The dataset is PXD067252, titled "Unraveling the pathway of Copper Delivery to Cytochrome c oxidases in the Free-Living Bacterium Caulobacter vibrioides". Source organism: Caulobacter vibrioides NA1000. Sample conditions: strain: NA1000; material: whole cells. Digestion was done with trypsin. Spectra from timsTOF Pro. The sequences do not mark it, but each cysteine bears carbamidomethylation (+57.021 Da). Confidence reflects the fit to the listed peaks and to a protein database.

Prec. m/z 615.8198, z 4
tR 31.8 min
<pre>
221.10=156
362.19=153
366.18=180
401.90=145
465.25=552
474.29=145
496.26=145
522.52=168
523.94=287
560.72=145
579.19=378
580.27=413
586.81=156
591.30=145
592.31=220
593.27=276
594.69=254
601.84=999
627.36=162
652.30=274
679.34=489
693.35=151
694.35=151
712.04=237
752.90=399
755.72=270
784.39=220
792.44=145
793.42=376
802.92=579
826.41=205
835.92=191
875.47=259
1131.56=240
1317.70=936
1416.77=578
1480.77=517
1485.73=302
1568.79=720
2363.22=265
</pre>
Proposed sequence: VVEHVDITSYDARPIIDSM[+15.9949]RK
Probability: 99%
Modified residues: oxidation on M19 | Molecular formula: C106H174N30O35S | Mass error: +0.9 ppm | Explained intensity: 47% | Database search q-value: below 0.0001
Annotation: 652.30 = y5 | 601.84 = y10++ | 1317.70 = y11 | 1480.77 = y12 | 784.39 = y13++ | 1131.56 = y19++ | 465.25 = b4 | 679.34 = b6 | 792.44 = b7 | 1485.73 = b13 | 1416.77 = y12-CH4SO | 826.41 = y14-NH3++ | 875.47 = b8-H2O | 366.18 = int(VEH)